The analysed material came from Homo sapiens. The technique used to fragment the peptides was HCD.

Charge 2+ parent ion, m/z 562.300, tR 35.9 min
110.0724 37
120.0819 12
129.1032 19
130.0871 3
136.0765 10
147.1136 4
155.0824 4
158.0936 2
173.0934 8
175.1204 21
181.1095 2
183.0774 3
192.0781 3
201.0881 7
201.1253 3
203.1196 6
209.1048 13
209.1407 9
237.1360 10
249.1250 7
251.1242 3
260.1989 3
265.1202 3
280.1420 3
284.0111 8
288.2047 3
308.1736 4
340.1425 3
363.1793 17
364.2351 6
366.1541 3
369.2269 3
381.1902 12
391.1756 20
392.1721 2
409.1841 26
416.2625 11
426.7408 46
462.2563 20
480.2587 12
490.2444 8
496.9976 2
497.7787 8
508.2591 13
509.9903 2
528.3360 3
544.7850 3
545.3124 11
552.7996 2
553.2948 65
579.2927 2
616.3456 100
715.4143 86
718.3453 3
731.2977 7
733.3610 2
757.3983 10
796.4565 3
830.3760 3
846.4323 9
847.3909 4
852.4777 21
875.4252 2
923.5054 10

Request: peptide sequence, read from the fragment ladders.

With m/z 562.300 and charge 2+, the precursor has a neutral mass of 1122.585 Da.

Series: y; read from: C-terminus; start: water plus a proton (19.018):
y1 175.1204: +156.1026 = R
y2 288.2047: +113.0843 = L/I
y3 416.2625: +128.0578 = Q
y4 545.3124: +129.0499 = E
y5 616.3456: +71.0332 = A
y6 715.4143: +99.0687 = V
y7 852.4777: +137.0634 = H
y8 923.5054: +71.0277 = A
From the final y ion to the whole peptide (MH+): 200.09 = a mass that would fit A + E

Starting from a proton (1.007), the b series reads from the N-terminus:
b2 201.0881: +200.0808 = a mass that would fit A + E
b4 409.1841: +208.0960 = a mass that would fit A + H
b5 508.2591: +99.0750 = V
b6 579.2927: +71.0336 = A

Putting the steps together: [200.0808]AHVAEQLR. This is not a full sequence. I and L are not distinguished.

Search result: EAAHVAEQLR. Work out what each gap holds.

EA accounts for the 200.0808 gap (calc. 200.080).
Calculated mass 1122.578 Da; observed 1122.585 Da.

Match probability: 99%
Interpreted peaks:
imm(H)	110.07
y1-NH3	158.09
a2	173.09
y1	175.12
int. AH-CO	181.11
b2-H2O	183.08
b2	201.09
int. AH	209.10
int. HV-CO	209.14
int. HV	237.14
int. AAH	280.14
y2	288.20
int. AHV	308.17
a4	381.19
b4-H2O	391.18
b4	409.18
y3	416.26
y7(2+)	426.74
y8(2+)	462.26
a5	480.26
b5-H2O	490.24
y9(2+)	497.78
b5	508.26
y4	545.31
precursor-H2O(2+)	553.29
b6	579.29
y5	616.35
y6	715.41
y7	852.48
y8	923.51